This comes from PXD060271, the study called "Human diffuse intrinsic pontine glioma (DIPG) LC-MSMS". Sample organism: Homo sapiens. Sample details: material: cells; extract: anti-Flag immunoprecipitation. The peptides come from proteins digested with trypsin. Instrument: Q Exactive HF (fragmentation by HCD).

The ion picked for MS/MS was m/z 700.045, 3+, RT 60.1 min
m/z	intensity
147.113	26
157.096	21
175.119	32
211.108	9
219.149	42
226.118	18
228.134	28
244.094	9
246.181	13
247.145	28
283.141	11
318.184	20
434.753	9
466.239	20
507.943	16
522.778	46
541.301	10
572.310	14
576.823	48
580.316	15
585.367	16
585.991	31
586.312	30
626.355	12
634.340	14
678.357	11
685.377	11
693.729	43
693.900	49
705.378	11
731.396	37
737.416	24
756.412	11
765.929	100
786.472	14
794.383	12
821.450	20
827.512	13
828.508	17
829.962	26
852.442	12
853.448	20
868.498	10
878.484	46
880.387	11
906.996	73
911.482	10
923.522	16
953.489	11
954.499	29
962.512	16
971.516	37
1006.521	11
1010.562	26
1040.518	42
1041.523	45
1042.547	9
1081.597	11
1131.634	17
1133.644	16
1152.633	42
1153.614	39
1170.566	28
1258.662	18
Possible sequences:
- GVEGPQGSPRPPAPIQQLNR - almost certain
PTMs: none; Monoisotopic mass: 2097.1079 Da; Explained intensity: 32%; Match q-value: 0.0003; Neutral mass: 2097.113 Da; Order not fixed by the main ion series: G1-V2, P9-R10, P11-A13, P14-N19
What each peak is: b2 157.096, y1 175.119, int. GPQ 283.141, y7++ 434.753, y12++ 693.900, y13++ 737.416, y14++ 765.929, y15-NH3++ 821.450, y15++ 829.962, y7 868.498, y16++ 878.484, y17++ 906.996, b19++ 962.512, y18++ 971.516, y10 1133.644